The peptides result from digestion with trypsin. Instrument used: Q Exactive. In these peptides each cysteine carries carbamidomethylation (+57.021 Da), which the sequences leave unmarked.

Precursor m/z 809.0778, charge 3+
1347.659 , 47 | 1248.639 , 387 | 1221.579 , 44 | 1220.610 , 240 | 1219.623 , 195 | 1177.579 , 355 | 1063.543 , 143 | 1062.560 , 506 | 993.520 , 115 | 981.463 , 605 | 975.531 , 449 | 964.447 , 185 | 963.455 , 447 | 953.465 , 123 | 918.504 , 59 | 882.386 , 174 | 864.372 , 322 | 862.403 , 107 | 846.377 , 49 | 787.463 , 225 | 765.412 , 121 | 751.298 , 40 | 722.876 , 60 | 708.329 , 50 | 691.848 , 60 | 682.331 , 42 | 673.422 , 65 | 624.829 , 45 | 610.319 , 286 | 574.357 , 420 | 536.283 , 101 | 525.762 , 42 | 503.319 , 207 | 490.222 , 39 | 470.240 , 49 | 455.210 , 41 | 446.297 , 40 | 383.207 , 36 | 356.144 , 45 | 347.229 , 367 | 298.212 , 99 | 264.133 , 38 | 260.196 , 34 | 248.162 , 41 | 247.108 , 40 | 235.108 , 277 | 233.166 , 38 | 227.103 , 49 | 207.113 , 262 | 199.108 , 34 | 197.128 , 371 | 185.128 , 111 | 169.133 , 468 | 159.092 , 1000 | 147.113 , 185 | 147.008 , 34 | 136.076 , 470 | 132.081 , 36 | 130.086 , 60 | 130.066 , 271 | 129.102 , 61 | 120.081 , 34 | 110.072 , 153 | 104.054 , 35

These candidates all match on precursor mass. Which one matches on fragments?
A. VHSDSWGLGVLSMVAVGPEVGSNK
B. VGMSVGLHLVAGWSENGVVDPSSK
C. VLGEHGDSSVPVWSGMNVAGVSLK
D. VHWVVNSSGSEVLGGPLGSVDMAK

VLGEHGDSSVPVWSGMNVAGVSLK, choice C. Matched b and y ions: 1 for A, 1 for B, 20 for C and 1 for D.

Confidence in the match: 0.99
Peak identities:
104.054 M immonium
110.072 H immonium
129.102 y1-H2O
130.086 y1-NH3
147.113 y1
159.092 W immonium
169.133 VP-CO internal
197.128 VP internal
260.196 y2
347.229 y3
383.207 PVW internal
446.297 y4
470.240 PVWS internal
503.319 y5
536.283 b5
574.357 y6
624.829 y12 2+
673.422 y7
682.331 b13 2+
708.329 b7
722.876 y14 2+
787.463 y8
864.372 b9-H2O
882.386 b9
918.504 y9
953.465 a10
963.455 b10-H2O
975.531 y10
981.463 b10
1062.560 y11
1177.579 b12
1248.639 y12